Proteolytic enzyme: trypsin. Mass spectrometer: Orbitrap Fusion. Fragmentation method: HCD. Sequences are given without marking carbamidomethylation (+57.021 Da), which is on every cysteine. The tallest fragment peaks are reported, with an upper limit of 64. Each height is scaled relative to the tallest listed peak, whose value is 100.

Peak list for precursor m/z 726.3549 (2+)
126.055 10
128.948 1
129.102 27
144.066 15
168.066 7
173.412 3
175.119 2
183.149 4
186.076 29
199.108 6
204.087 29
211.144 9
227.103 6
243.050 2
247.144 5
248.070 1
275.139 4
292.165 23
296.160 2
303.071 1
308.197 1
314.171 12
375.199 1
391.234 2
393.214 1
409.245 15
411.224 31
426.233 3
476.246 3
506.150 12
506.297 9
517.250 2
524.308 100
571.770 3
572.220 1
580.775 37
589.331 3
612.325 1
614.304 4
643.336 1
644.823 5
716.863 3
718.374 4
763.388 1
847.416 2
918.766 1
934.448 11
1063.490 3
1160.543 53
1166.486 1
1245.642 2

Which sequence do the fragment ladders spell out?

Precursor record: m/z 726.3549 | charge 2+ | neutral mass 1450.695 Da.

The y ions, taken from the C-terminus, build up from water plus a proton (19.018):
y1 175.119: +156.101 = R
y3 375.199: +200.080 = a gap consistent with A + E
y4 476.246: +101.047 = T
y5 589.331: +113.085 = L/I
y6 718.374: +129.043 = E
y7 847.416: +129.042 = E
y8 934.448: +87.032 = S
y9 1063.490: +129.042 = E
y10 1160.543: +97.053 = P
Difference between MH+ and the last y ion: 291.16 = a gap consistent with K + Y

Result: {291.16}PESEELT{200.080}R, incomplete where a mass is shown. L stands for leucine or isoleucine, which have the same mass.

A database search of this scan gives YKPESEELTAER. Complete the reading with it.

The gap of 291.16 is YK, calculated 291.158.
The gap of 200.080 is AE, calculated 200.080.
The whole peptide comes to 1450.694 Da, against 1450.695 measured.

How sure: high
Peaks accounted for: 1160.543: y10, 580.775: y10^2, 292.165: b2, 934.448: y8, 644.823: y11^2, 275.139: b2-NH3, 718.374: y6, 571.770: y10-H2O^2, 1063.490: y9, 589.331: y5, 476.246: y4, 847.416: y7, 175.119: y1, 375.199: y3, 572.220: PESEE internal